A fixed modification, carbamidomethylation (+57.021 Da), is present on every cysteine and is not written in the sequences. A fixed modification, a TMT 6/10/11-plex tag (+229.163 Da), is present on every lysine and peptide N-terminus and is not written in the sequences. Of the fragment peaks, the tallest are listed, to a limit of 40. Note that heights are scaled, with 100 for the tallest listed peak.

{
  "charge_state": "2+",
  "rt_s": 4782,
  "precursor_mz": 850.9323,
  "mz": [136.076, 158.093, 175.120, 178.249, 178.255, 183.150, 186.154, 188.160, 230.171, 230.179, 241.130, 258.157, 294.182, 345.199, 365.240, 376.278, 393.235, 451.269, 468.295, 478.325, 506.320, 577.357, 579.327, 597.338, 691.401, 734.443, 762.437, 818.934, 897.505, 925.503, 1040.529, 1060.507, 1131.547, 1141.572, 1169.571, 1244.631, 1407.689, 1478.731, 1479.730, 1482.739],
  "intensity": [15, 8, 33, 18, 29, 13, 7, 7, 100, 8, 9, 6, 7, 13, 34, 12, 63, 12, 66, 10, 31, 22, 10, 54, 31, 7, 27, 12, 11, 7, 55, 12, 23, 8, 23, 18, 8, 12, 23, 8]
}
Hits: {"YIANAYDEPLM[Oxidation]R": "99%"}
Theoretical neutral mass: 1699.8442 Da | Bonds covered: 9 of 11 | Source protein: Chaperone protein HtpG (htpG, Q24VT7) | Position in protein: 240-251 | Taxon: Desulfitobacterium hafniense | Measured neutral mass: 1699.850 Da
Annotation: 230.171 whole tag, 468.295 y4-CH4SO, 393.235 b1, 1040.529 b7, 597.338 y5-CH4SO, 365.240 a1, 175.120 y1, 506.320 b2, 691.401 b4, 762.437 b5, 1169.571 b8, 1131.547 y10-CH4SO, 577.357 b3, 1244.631 y11-CH4SO, 136.076 Y immonium, 1060.507 y9-CH4SO, 818.934 prec-CH4SO²⁺, 897.505 a6, 478.325 a2, 158.093 y1-NH3, 1141.572 a8, 734.443 a5, 925.503 b6, 258.157 y2-CH4SO

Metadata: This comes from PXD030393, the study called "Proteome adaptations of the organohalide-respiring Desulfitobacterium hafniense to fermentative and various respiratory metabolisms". Sample organism: Desulfitobacterium hafniense DCB-2. Experimental condition: strain: DCB-2; material: cells; extract: OFF-Gel peptide fraction; fraction: 01. Enzymatic digestion was performed using trypsin. Instrument: Orbitrap Fusion Lumos; fragmentation: HCD.